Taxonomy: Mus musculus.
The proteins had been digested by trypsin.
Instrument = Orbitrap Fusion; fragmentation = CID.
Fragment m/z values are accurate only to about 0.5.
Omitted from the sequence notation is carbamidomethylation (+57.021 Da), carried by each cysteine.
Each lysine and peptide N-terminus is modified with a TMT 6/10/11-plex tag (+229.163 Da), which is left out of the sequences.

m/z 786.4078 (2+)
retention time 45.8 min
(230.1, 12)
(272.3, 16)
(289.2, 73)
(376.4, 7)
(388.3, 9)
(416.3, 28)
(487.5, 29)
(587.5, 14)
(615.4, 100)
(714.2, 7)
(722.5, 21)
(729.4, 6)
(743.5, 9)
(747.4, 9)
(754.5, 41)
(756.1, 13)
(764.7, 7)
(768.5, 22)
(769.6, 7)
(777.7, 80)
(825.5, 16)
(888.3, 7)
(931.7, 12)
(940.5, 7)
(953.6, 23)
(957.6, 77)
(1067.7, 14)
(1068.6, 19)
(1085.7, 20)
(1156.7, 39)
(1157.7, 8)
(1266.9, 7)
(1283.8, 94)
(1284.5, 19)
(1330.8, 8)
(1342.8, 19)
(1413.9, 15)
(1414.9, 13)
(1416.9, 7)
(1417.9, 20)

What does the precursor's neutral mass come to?
1570.801 Da; that is (m/z − 1.00728) times 2.

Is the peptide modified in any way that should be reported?
No, there is none to report.

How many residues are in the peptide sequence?
Length: 11 residues.

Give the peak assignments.
289.2 (y2), 747.4 (y6), 957.6 (y8), 1085.7 (y9), 1156.7 (y10), 416.3 (b1), 487.5 (b2), 615.4 (b3), 825.5 (b5), 953.6 (b6), 1067.7 (b7), 1283.8 (b9), 272.3 (y2-NH3), 729.4 (y6-H2O), 940.5 (y8-NH3), 1068.6 (y9-NH3), 1266.9 (b9-NH3), 388.3 (a1), 587.5 (a3), 777.7 (precursor-H2O 2+), 1157.7 (y10 iso1)

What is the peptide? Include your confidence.
WAQPLQNTDNR
How sure: very high

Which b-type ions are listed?
b1, b2, b3, b5, b6, b7 and b9.

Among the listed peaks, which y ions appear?
y2, y6, y8, y9 and y10.